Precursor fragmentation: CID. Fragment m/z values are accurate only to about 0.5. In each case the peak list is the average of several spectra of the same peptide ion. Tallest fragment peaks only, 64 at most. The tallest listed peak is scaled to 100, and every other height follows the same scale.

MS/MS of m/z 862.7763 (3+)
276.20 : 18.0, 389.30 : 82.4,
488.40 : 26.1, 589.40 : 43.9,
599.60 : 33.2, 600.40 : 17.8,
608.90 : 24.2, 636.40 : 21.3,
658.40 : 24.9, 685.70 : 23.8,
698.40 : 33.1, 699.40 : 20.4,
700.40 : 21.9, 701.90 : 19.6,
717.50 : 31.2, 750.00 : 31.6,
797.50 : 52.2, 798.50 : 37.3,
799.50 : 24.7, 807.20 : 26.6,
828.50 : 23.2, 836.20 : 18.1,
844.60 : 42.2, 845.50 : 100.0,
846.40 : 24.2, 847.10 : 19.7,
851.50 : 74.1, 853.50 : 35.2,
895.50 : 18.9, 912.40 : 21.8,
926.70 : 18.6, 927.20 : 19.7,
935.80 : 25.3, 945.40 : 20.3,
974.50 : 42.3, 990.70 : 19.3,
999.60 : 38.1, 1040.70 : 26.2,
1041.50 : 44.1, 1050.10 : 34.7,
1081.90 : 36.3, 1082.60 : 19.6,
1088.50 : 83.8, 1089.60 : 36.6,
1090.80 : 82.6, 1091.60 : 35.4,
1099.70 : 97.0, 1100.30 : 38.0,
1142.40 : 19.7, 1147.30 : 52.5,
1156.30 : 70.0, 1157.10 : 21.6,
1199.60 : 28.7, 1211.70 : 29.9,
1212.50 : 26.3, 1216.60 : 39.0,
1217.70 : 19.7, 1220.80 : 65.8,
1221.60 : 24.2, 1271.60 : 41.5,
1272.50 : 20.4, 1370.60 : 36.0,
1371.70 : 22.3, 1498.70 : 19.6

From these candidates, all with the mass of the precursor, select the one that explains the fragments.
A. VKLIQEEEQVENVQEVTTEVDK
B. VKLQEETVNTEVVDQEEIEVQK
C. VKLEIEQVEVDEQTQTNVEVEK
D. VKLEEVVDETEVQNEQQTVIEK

Result: D, VKLEEVVDETEVQNEQQTVIEK. Ion matches (b and y): 2 for A, 13 for B, 5 for C and 32 for D.

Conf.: 0.99
Identified fragments: y2 276.20; y3 389.30; y4 488.40; y5 589.40; y6 717.50; y7 845.50; y8 974.50; y9 1088.50; y10 1216.60; y10++ 608.90; y11++ 658.40; y16++ 945.40; b6 698.40; b7 797.50; b8 912.40; b9 1041.50; b11 1271.60; b11++ 636.40; b12 1370.60; b12++ 685.70; b13 1498.70; b13++ 750.00; b14++ 807.20; b17++ 999.60; b18++ 1050.10; b19++ 1099.70; b20++ 1156.30; b21++ 1220.80; y6-NH3 700.40; y7-NH3 828.50; y10-NH3 1199.60; b17-H2O++ 990.70; b21-H2O++ 1211.70; y15++ or b8-NH3 895.50; b16++ or y16-H2O++ 935.80; y7 iso1 846.40; y9 iso1 1089.60; y10 iso1 1217.70; b11 iso1 1272.50; b12 iso1 1371.70